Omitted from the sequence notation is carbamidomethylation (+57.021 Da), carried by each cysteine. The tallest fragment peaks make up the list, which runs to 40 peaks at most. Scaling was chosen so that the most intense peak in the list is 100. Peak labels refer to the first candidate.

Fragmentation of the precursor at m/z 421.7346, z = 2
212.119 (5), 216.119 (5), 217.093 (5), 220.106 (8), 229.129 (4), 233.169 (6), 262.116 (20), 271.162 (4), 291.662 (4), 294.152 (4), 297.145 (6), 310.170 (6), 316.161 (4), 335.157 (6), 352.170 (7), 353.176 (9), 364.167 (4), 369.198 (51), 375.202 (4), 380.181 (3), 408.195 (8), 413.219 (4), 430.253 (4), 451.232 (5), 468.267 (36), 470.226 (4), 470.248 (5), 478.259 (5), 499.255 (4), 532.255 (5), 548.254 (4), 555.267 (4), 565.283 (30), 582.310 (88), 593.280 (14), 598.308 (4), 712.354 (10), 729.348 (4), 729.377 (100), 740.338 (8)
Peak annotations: [(369.198, "y3+ +HGR"), (468.267, "y4+ +V"), (582.310, "y5+ +N"), (291.662, "y5++"), (729.377, "y6+ +F"), (375.202, "b3+ +LFN"), (352.170, "y3-NH3+"), (565.283, "y5-NH3+"), (712.354, "y6-NH3+"), (413.219, "prec-NH3++"), (262.116, "int FN"), (408.195, "int NVHG")]
Proposed sequence: LFNVHGR (prob. 95%)
PTMs: none
Chemical formula: C38H59N13O9
Error: -1.5 ppm
Share of listed intensity explained: 71%
Backbone bonds with an ion: 4 of 6
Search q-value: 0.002
Source protein: TonB-dependent receptor (CCNA_02048, A0A0H3C9P0)
Neutral mass: 841.455 Da
Peptide ends: one end was not made by the enzyme
Order not fixed by the main ion series: H5-R7

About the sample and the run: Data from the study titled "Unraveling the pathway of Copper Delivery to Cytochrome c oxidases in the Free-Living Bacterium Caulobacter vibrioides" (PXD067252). Species of origin: Caulobacter vibrioides NA1000. Experimental condition: strain: NA1000; material: whole cells. The digest was prepared with trypsin. Tandem mass spectra were obtained on timsTOF Pro.